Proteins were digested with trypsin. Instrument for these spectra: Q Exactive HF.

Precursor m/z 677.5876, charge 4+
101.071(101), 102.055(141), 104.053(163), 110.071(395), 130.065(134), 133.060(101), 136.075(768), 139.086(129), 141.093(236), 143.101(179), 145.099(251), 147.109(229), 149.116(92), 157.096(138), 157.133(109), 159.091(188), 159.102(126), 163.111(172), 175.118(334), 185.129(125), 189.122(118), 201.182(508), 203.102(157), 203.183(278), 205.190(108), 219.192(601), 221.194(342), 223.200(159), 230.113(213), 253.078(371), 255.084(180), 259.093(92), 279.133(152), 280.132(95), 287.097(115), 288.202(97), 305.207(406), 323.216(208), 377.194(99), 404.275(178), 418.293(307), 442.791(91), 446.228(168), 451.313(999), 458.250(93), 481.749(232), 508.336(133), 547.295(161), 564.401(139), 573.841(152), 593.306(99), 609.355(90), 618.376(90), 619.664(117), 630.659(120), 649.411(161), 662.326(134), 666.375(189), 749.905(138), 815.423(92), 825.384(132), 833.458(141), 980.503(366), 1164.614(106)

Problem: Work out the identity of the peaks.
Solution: 175.118 (y1 +R) | 377.194 (y3 +MA) | 547.295 (y5 +AV) | 662.326 (y6 +D) | 825.384 (y7 +Y) | 442.791 (b2^2 +[iTRAQ8plex]-K[iTRAQ8plex]F) | 573.841 (b4^2 +FD) | 609.355 (b5^2 +A) | 666.375 (b6^2 +N) | 458.250 (y4-H2O) | 102.055 (imm E) | 104.053 (imm M) | 136.075 (imm Y)

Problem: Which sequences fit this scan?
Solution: [iTRAQ8plex]-K[iTRAQ8plex]FFDANYDGSEYDAVMAR
Chance of being right: 99%

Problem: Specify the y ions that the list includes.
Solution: y1, y3, y5, y6 and y7.